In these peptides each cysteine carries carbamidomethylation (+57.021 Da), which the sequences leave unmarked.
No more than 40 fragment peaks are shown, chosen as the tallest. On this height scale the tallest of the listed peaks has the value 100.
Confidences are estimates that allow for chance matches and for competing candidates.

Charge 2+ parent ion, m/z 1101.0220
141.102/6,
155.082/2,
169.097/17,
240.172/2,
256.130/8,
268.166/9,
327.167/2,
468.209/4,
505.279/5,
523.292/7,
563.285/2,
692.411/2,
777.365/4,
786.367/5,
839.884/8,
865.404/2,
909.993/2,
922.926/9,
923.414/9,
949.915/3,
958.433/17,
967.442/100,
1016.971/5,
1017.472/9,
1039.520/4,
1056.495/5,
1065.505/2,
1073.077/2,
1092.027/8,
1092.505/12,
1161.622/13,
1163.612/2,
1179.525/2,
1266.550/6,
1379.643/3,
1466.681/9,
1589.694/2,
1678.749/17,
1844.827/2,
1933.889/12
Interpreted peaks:
967.442 y20++
958.433 y20-H2O++
169.097 b2
1678.749 y17
1092.505 y11
1933.889 y20
1466.681 y15
1017.472 y10-H2O
268.166 b3
839.884 y17++
1092.027 prec-H2O++
256.130 internal PGT
523.292 b6
141.102 a2
1266.550 y13
1016.971 y21++
1056.495 b22++
505.279 b6-H2O
468.209 internal PGTPD
1379.643 y14
1179.525 y12
1065.505 y22++
155.082 internal PG
240.172 a3
ID: APVPGTPDSLSSGSSRDVQGTDA
Estimated probability: 0.90
Precursor error: +2.3 ppm | Matched intensity: 81% | Cleavages seen: 10 of 22 | Protein match: Stomatin-like protein 2, mitochondrial (STOML2, Q9UJZ1) | Protein positions: 322-344 | Protein's organism: Homo sapiens | Stretches of unproven order: P4-T6, P7-D8, G13-D22

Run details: The sample was sourced from Homo sapiens. Recorded for this sample: method: Q Exactive, LC-MS/MS. Peptides were fragmented with HCD.